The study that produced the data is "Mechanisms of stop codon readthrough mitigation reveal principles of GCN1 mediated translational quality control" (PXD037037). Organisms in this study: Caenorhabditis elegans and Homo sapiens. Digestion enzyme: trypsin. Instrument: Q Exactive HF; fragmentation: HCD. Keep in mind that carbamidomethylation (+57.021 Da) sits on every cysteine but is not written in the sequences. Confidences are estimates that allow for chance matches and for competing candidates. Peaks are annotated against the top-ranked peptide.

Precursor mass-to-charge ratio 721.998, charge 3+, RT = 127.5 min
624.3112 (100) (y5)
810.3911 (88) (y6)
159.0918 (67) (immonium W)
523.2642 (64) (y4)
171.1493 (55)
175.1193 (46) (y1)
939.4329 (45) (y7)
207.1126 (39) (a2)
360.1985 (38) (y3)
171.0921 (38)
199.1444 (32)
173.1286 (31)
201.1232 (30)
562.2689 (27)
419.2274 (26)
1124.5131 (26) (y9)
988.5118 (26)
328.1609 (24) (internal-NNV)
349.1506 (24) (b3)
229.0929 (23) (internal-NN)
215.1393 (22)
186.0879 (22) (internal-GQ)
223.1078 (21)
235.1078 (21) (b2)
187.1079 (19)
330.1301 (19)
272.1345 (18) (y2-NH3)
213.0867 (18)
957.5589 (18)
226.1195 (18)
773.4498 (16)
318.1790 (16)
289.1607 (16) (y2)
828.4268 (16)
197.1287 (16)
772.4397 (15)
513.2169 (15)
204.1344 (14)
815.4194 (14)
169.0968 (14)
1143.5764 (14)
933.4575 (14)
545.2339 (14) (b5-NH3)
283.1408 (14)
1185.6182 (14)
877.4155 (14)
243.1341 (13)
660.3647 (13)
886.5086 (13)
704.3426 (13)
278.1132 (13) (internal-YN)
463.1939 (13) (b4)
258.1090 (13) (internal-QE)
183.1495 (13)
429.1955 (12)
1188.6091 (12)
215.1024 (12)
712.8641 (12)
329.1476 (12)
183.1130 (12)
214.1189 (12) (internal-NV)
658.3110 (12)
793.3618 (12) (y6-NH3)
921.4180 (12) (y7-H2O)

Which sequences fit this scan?
- AYNNVLDSYGQEWTYANR	confident, 99%
Likely also present: VVVDDVSYVTVNDVQITGNK [z=3] - b2 (199.1444) | y3 (318.1790) | y4 (419.2274) | y6 (660.3647) | y9 (988.5118)